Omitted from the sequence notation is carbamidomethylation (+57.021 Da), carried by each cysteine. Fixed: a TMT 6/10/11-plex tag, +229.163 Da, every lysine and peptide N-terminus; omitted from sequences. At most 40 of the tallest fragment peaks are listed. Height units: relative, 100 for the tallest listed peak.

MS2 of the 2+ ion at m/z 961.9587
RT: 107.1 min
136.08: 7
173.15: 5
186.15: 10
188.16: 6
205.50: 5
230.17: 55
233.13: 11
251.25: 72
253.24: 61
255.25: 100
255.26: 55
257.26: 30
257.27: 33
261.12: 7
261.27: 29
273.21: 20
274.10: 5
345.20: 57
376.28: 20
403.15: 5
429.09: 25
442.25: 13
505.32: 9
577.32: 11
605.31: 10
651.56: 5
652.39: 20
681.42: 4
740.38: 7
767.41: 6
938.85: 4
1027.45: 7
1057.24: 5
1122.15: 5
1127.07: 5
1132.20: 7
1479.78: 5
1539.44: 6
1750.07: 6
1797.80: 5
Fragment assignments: 376.28 is y1 +K, 505.32 is y2 +E, 652.39 is y3 +F, 767.41 is y4 +D, 345.20 is b1 +D, 442.25 is b2 +P, 605.31 is b3 +Y, 1027.45 is b7, 577.32 is a3, 136.08 is imm Y, 230.17 is tag ion
Rank 1: DPYYGSDEDFEK (prob. 99%)
Mods: only the fixed ones
Calculated mass: 1921.8987 Da
Mass error: +2.1 ppm
Share of listed intensity explained: 28%
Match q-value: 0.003
Protein match: Low molecular weight phosphotyrosine protein phosphatase (A0A3Q2EGH1)
Taxon: Cyprinodon variegatus
Precursor neutral mass: 1921.903 Da
Residues whose order the peaks leave open: Y4-D7

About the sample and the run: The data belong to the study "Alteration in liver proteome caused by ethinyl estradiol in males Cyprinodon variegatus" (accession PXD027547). In terms of species, the sample is from Cyprinodon variegatus. Sample conditions: run type: fraction series; material: liver; sex: male; TMT mix: 5 ethinyl estradiol 100 ng/L pools and 5 solvent control (DMSO) pools; time: 7 days exposure. The peptides come from proteins digested with trypsin. Data were collected on LTQ Orbitrap Elite.